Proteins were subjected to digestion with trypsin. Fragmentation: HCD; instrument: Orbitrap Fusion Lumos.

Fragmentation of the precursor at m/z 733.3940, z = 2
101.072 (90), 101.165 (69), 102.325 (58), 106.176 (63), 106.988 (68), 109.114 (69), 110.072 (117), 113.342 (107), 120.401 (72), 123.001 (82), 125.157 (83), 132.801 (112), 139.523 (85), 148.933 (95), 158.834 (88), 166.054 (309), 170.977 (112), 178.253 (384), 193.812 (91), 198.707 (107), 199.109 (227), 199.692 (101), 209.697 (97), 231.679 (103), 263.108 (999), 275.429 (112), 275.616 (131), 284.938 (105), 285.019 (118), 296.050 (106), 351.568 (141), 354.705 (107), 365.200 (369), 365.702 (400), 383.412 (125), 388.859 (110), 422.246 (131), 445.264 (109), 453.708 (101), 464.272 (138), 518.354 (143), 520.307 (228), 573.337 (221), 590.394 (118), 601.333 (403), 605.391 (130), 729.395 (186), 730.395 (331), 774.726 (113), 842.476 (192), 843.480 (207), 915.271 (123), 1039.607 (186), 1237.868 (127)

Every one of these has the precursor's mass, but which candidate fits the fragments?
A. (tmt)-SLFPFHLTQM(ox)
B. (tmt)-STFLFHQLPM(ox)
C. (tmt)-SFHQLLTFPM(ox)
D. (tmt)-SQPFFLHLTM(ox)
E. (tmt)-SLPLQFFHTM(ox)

It's C: (tmt)-SFHQLLTFPM(ox). The number of matched b and y ions is 1 for A, 2 for B, 6 for C, 2 for D and 1 for E.

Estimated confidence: high, 98%
Fragment ions:
m/z 166.054: y1
m/z 263.108: y2
m/z 464.272: b2
m/z 601.333: b3
m/z 729.395: b4
m/z 842.476: b5
m/z 199.109: y2-CH4SO
m/z 573.337: a3
m/z 101.072: Q immonium
m/z 110.072: H immonium
m/z 843.480: b5 iso1